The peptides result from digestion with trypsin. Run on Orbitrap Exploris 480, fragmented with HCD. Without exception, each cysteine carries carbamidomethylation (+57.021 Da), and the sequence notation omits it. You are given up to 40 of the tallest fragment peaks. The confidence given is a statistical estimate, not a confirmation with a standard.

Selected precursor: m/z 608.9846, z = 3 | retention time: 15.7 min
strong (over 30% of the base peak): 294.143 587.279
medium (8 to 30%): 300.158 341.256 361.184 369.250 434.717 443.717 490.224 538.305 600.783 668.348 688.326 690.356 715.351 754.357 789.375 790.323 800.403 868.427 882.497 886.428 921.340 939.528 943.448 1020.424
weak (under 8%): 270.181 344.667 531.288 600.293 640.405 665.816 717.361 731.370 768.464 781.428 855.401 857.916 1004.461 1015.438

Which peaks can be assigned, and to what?
361.18 y3 | 490.22 y4 | 587.28 y5 | 294.14 y5++ | 688.33 y6 | 344.67 y6++ | 789.38 y7 | 886.43 y8 | 443.72 y8++ | 943.45 y9 | 341.26 b3 | 640.41 b6 | 768.46 b8 | 939.53 b10 | 434.72 y8-H2O++ | 300.16 int. VAE

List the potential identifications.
{"VKLVAEGANGPTTPEADR": "99%"}

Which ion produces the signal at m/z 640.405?
m/z 640.405 is due to b6, that is, the first 6 residues (VKLVAE), charge 1+.